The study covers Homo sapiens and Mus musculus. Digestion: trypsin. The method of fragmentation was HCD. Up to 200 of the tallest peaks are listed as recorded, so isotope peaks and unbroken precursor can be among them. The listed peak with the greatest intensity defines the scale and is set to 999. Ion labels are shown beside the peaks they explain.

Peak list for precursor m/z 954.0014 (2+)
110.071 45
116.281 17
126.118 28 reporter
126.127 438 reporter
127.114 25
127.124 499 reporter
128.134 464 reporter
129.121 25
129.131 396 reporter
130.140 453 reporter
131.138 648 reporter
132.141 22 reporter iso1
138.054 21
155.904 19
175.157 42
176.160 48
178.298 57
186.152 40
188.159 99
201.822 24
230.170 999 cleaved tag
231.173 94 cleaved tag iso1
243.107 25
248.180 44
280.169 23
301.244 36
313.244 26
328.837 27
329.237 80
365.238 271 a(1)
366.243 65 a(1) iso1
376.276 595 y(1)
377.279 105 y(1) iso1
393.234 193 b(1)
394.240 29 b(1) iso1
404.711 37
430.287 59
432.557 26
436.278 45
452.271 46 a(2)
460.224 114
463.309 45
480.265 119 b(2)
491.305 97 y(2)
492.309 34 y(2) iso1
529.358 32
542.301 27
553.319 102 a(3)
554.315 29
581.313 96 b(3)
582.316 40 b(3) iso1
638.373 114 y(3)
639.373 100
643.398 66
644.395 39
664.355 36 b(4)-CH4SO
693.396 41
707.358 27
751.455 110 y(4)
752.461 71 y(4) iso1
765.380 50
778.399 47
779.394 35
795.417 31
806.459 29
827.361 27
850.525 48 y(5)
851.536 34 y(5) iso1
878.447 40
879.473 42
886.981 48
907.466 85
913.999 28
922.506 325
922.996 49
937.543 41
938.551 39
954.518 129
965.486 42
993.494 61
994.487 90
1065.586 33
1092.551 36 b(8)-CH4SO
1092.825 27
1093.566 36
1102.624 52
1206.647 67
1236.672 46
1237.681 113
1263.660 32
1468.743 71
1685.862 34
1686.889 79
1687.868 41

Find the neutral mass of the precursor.
A neutral mass of 1905.988 Da follows from (m/z − 1.00728) × 2.

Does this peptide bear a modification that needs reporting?
Yes, it bears a TMT 6/10/11-plex tag on the N-terminus, oxidation on M4 and a TMT 6/10/11-plex tag on K12.

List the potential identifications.
[TMT6plex]-YSTM[Oxidation]NQSVLFDK[TMT6plex], probability 99%

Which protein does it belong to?
ATPase family AAA domain-containing protein 2 (Atad2, G3X963, Mus musculus), residues 162 to 173.

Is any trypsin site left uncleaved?
No site was missed.